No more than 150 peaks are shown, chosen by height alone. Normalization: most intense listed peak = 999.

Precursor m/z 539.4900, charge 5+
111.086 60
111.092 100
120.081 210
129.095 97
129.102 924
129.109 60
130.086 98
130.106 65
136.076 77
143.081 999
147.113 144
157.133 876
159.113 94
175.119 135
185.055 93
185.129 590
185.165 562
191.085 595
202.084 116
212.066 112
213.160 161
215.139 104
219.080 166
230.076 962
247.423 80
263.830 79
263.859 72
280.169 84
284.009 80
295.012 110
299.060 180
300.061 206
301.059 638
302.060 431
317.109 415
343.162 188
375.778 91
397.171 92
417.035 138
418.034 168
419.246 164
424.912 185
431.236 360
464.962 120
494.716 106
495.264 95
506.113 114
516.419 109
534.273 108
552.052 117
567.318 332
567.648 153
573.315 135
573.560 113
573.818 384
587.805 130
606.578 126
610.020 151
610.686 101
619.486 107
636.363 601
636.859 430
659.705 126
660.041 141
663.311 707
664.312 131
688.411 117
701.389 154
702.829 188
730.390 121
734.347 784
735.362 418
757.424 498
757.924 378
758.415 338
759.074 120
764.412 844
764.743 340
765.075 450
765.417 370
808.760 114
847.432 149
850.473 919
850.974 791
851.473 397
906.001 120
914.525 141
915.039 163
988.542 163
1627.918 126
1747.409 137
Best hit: LASMSNDFKSVLEVRTENLKQQR (very likely)
PTMs: none | Monoisotopic mass: 2692.3966 Da | Error: +6.3 ppm | Protein: Syntaxin-5 (STX5, Q13190) | Position in protein: 183-205 | Taxon: Homo sapiens | Neutral mass: 2692.414 Da | Residues whose order the peaks leave open: L1-A2, S3-M4, S5-F8, S10-V11, L12-E13, V14-L19
Assigned peaks:
mz,ion
850.473,y14++
157.133,a2
764.412,y19+++
850.974,y14++ M+1
636.363,y10++
185.129,b2
757.424,y12++
765.075,y19+++ M+2
636.859,y10++ M+1
317.109,int SND
851.473,y14++ M+2
757.924,y12++ M+1
431.236,y3
764.743,y19+++ M+1
567.318,y14+++
120.081,Imm-F
567.648,y14+++ M+1
610.020,y15+++
914.525,y15++
175.119,y1
280.169,y4++

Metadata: The sample analysed here came from Homo sapiens. Protease for the digest: trypsin. Ions fragmented via HCD.